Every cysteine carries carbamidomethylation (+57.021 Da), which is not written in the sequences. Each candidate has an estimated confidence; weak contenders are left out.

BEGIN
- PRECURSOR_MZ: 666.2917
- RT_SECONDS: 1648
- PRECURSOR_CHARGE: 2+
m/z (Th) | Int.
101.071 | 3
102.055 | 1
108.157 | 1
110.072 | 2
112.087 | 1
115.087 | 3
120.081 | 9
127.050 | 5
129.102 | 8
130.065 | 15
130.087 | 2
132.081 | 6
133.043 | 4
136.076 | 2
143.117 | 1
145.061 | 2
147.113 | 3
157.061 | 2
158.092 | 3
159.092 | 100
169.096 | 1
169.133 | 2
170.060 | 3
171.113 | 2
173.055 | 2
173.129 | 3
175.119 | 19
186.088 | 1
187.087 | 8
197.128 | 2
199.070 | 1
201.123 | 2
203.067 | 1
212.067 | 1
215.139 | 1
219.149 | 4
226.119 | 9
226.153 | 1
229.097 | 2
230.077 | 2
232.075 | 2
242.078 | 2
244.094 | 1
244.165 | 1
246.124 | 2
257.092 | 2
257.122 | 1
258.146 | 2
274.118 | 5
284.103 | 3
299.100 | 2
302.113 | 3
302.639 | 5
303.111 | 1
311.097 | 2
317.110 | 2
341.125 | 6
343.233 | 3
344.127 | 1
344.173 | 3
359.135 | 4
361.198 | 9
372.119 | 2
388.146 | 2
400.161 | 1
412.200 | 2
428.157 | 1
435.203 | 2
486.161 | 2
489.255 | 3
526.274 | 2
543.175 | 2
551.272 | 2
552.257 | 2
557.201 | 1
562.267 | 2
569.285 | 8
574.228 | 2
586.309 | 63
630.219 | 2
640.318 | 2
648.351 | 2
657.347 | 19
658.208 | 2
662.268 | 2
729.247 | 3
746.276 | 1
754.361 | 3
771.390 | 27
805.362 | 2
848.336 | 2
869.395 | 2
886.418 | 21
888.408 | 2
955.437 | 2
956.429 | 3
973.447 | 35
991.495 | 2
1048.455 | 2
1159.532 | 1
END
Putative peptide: GDWSDNAPQWR
P(correct): 99%
Close rivals: none in contention
Modified residues: none | Theoretical neutral mass: 1330.5691 Da | Mass error: -0.2 ppm | Share of listed intensity explained: 71% | Bonds covered: 9 of 10 | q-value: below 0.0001 | Organism: Echinococcus multilocularis | Neutral mass: 1330.569 Da
Interpreted peaks: 101.071: imm. Q, 112.087: imm. R-NH3, 145.061: a2, 158.092: y1-NH3, 159.092: imm. W, 169.096: int. AP, 173.055: b2, 175.119: y1, 186.088: int. NA, 203.067: int. SD, 226.119: int. PQ, 230.077: int. DN, 246.124: int. WS-CO, 274.118: int. WS, 299.100: int. SDN-H2O, 302.113: int. DW, 317.110: int. SDN, 341.125: b3-H2O, 344.173: y2-NH3, 359.135: b3, 361.198: y2, 388.146: int. SDNA, 412.200: int. PQW, 428.157: b4-H2O, 435.203: y7-NH3^2, 489.255: y3, 569.285: y4-NH3, 586.309: y4, 640.318: y5-NH3, 657.347: y5, 658.208: b6-NH3, 729.247: b7-NH3, 746.276: b7, 754.361: y6-NH3, 771.390: y6, 869.395: y7-NH3, 886.418: y7, 955.437: y8-H2O, 956.429: y8-NH3, 973.447: y8, 1159.532: y9

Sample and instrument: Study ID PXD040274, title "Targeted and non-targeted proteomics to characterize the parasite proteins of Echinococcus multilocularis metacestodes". Taxonomy: Echinococcus multilocularis. Sample details: material: metacestode vesicle tissue; method: nanoLC C18, Q Exactive, data-dependent label-free. Proteolysis was carried out with trypsin. These are HCD spectra.